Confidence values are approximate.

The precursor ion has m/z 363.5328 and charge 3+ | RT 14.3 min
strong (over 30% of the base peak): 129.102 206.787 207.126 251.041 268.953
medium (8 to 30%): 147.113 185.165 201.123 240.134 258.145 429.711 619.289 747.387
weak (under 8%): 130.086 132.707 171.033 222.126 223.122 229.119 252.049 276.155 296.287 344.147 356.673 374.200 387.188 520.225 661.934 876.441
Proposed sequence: LVEKVDEEK
Est. probability: 99%
Close rivals: none in contention
Theoretical neutral mass: 1087.5761 Da
Precursor mass error: +0.4 ppm
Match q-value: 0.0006
Protein's organism: Pyrococcus furiosus
Precursor neutral mass: 1087.577 Da
Order taken from the database: L1-E3, D6-E7
Annotation:
129.10: y1-H2O+
130.09: y1-NH3+
147.11: y1+
185.17: a2+
258.15: y2-H2O+
276.16: y2+
344.15: internal VDE
374.20: y6++
387.19: y3-H2O+
429.71: y7-H2O++
520.23: y4+
619.29: y5+
747.39: y6+

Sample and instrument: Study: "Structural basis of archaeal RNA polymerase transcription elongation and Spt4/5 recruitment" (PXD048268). Biological source: Pyrococcus furiosus. Experimental condition: strain: HisOnly; material: His-tag affinity eluate from cell lysate; genotype: plasmid expressing 6xHis-tag only; treatment: pulldown bait: His-tag only (control); time: 12 hours growth; medium: half-strength SME with yeast extract, peptone, pyruvate; setting: 95 °C, anaerobic. Enzyme: trypsin. The measurements were made on Q Exactive HF.